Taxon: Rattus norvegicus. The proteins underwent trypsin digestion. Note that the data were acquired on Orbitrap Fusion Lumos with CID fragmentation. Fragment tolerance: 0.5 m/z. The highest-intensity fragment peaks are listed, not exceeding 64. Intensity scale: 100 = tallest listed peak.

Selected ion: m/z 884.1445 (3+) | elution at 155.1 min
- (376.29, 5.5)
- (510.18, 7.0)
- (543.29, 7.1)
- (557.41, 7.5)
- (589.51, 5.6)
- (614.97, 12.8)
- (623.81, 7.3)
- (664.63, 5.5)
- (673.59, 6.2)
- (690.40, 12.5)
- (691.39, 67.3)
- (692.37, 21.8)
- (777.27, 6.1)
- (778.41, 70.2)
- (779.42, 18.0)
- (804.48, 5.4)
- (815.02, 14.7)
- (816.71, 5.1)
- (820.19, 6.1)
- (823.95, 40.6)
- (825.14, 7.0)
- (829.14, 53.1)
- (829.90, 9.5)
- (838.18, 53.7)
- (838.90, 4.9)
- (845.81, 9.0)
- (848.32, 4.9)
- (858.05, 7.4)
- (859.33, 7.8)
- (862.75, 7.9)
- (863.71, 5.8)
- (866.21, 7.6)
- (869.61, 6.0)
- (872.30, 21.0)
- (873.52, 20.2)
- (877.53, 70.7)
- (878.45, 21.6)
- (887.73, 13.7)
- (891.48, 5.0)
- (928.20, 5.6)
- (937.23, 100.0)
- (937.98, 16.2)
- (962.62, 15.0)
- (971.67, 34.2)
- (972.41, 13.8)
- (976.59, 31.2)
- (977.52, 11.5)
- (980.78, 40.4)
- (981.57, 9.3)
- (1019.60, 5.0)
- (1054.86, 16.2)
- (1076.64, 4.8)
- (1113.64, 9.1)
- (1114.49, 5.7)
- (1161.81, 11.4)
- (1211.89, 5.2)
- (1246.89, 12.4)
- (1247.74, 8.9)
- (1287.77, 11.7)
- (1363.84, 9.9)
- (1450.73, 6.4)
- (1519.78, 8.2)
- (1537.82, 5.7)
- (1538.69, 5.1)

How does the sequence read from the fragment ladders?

At charge 3+, a precursor m/z of 884.1445 gives a neutral mass of 2649.412 Da.

y ions, from the C-terminus, starting at water plus a proton (19.018):
y1 376.29: +357.27 = K(+229.16)
y ion 691.39: +315.10 = a gap that may be E + W (this step gives no order)
y ion 778.41: +87.02 = S
y ion 877.53: +99.12 = V
y ion 976.59: +99.06 = V
y ion 1113.64: +137.05 = H
y ion 1287.77: +174.13 = perhaps S + S
Interval from the last y ion to the full peptide (MH+): 1362.65 = a gap of unknown composition

b series, N-terminal end first, starting from the mass of a proton (1.007):
b ion 543.29: +542.28 = a gap of unknown composition
b ion 690.40: +147.11 = F
b ion 804.48: +114.08 = perhaps N, or G + G
b ion 891.48: +87.00 = S
b ion 962.62: +71.14 = A
b ion 1019.60: +56.98 = G
b ion 1076.64: +57.04 = G
b ion 1363.84: +287.20 = a gap that may be M + R, or T + W (this step gives no order)
b ion 1450.73: +86.89 = S
b ion 1537.82: +87.09 = S

Reading, N- to C-terminus: <gap 542.28>F<gap 114.08>SAGG<gap 287.20>SSHVVS<gap 315.10>K[+229.1629] (unresolved stretches are given as masses).

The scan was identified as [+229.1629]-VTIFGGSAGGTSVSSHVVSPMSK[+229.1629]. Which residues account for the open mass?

[+229.1629]-VTI weighs 542.363, for the gap of 542.28.
GG weighs 114.043, for the gap of 114.08.
TSV weighs 287.148, for the gap of 287.20.
PMS weighs 315.125, for the gap of 315.10.
Calculated mass 2649.420 Da; observed 2649.412 Da.

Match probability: 0.99
Interpreted peaks:
* 937.23 = b18++
* 877.53 = y6
* 778.41 = y5
* 691.39 = y4
* 838.18 = b16++
* 829.14 = b16-H2O++
* 980.78 = b19++
* 971.67 = b19-H2O++
* 976.59 = y7
* 692.37 = y4 isotope
* 878.45 = y6 isotope
* 779.42 = y5 isotope
* 1054.86 = y20++
* 962.62 = b8
* 887.73 = b17++
* 690.40 = b4
* 1287.77 = y10
* 977.52 = y7 isotope
* 1161.81 = y22++
* 1363.84 = b13
* 1113.64 = y8
* 1519.78 = b15-H2O
* 557.41 = y8++
* 623.81 = b12-H2O++
* 543.29 = b3
* 1450.73 = b14
* 1537.82 = b15
* 1114.49 = y8 isotope
* 928.20 = b18-H2O++
* 589.51 = b11++
* 376.29 = y1
* 804.48 = b6
* 816.71 = y14++
* 1538.69 = b15 isotope
* 891.48 = b7
* 1019.60 = b9
* 1076.64 = b10